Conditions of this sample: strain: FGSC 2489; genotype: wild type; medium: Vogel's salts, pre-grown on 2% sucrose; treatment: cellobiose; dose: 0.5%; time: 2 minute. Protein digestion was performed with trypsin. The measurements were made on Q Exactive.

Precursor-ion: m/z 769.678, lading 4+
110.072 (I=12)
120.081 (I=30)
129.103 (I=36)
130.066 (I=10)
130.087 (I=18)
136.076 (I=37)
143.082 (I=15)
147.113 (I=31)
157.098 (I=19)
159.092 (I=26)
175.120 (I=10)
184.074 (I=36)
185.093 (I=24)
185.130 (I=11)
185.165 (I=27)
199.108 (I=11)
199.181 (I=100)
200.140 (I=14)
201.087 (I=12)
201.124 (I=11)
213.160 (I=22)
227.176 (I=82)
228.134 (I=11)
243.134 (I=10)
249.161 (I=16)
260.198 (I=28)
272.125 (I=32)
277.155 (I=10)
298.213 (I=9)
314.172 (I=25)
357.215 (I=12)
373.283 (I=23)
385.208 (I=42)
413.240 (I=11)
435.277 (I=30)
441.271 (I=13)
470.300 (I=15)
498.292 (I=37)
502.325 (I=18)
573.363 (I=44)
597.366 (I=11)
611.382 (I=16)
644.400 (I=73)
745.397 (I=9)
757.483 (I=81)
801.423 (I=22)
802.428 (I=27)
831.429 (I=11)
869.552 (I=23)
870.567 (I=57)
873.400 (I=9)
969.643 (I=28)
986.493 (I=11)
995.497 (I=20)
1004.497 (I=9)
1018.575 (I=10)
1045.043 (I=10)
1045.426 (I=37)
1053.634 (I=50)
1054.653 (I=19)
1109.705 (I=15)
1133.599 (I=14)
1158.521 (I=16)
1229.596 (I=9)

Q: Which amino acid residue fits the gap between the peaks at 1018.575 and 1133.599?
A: That is a gap of 115.024, so it matches aspartate (D) (residue mass 115.027).

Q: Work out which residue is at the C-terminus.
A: Lysine, written K.

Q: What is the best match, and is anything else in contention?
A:
#1 ILVDLAHQQDKEVGDGTTSVVLIAAELLK (confidence 0.99)

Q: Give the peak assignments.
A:
147.113,y1
260.198,y2
373.283,y3
502.325,y4
573.363,y5
644.400,y6
757.483,y7
870.567,y8
969.643,y9
227.176,b2
441.271,b4
1018.575,b9
1133.599,b10
831.429,b15++
1004.497,b19++
129.103,y1-H2O
130.087,y1-NH3
995.497,b19-H2O++
1045.043,b20-H2O++
199.181,a2
143.082,internal-AA
157.098,internal-VG
185.130,internal-LA
185.165,internal-LV-CO
201.087,internal-AE
213.160,internal-LV
243.134,internal-EL
272.125,internal-VGD
298.213,internal-LIA
314.172,internal-AEL
357.215,internal-KEV
385.208,internal-IAAE
110.072,H immonium

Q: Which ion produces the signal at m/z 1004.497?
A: The ion observed at m/z 1004.497 is b19++. It represents the first 19 residues (ILVDLAHQQDKEVGDGTTS), charge 2+.

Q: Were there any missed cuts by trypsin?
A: The missed-cleavage count is 1, with no cut after K11.